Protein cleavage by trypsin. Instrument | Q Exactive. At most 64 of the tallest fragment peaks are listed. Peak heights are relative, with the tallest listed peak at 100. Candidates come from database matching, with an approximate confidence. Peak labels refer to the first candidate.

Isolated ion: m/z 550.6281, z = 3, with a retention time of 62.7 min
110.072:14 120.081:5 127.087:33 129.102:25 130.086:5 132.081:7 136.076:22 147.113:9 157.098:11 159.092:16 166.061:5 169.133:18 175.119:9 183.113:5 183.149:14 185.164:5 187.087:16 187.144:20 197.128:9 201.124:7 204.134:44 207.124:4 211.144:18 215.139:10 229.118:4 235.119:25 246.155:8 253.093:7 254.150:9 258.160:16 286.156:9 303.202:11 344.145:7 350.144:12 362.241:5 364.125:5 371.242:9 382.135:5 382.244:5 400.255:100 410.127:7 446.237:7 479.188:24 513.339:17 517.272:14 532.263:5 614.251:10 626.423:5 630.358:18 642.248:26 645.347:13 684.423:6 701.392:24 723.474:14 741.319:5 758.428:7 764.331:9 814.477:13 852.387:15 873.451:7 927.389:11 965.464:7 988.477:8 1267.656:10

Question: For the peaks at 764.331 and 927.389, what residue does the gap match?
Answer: Difference 163.058, in line with tyrosine (Y) (residue mass 163.063).

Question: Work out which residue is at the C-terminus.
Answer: K (lysine).

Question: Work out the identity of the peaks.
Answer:
400.255	y4
204.134	y2
642.248	int. PHDEY
129.102	y1-H2O
479.188	int. PHDE
136.076	Y immonium
513.339	y5
258.160	a2
159.092	W immonium
723.474	y7
110.072	H immonium
350.144	int. PHD
927.389	b7
303.202	y3
1267.656	y11
147.113	y1
286.156	b2
254.150	int. PVG
764.331	b6
382.244	y4-H2O
382.135	int. HDE
130.086	y1-NH3
364.125	int. HDE-H2O
626.423	y6
362.241	y7++

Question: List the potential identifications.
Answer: VWPHDEYPLIPVGK (99%)

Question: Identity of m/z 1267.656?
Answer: Peak m/z 1267.656 -> y11: the last 11 residues (HDEYPLIPVGK), charge 1+.

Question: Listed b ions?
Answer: b2, b6 and b7.

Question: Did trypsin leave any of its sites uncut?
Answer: No missed sites.

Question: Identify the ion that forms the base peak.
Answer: Identity of m/z 400.255: y4 - the last 4 residues (PVGK), charge 1+.